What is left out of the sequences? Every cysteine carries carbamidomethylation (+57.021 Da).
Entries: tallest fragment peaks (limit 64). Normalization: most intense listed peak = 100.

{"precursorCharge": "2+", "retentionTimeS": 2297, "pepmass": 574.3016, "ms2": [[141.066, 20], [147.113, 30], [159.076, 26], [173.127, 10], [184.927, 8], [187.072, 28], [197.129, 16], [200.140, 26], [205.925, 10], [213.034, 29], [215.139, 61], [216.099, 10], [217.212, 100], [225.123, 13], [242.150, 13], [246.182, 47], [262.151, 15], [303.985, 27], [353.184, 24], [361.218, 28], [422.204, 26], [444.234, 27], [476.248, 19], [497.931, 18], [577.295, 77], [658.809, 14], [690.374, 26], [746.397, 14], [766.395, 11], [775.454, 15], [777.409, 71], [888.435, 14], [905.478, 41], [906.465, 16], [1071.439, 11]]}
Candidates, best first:
- EIQSITDVSR - confident, 99%
Modified residues: none
Chemical formula: C47H82N14O19
Calculated monoisotopic mass: 1146.5881 Da
Mass error: +0.5 ppm
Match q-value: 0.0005
Species: Danio rerio
Precursor neutral mass: 1146.589 Da
Identified fragments:
215.14 → a2
216.10 → QS internal
225.12 → b2-H2O
242.15 → IQ internal
262.15 → y2
353.18 → b3-H2O
361.22 → y3
444.23 → y8-H2O++
476.25 → y4
577.30 → y5
690.37 → y6
777.41 → y7
888.44 → y8-NH3
905.48 → y8

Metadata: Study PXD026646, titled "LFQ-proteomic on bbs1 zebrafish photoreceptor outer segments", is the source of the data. Derived from Danio rerio. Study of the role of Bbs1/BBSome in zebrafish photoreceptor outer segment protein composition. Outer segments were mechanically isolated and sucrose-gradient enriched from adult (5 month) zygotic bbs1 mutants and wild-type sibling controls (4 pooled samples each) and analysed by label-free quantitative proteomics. Conditions of this sample: material: photoreceptor outer segments (retina); genotype: bbs1 knockout; time: adult, 5 months; extract: sucrose gradient enriched outer segments. Protease: trypsin. The spectra come from Q Exactive HF, and fragmentation was by HCD.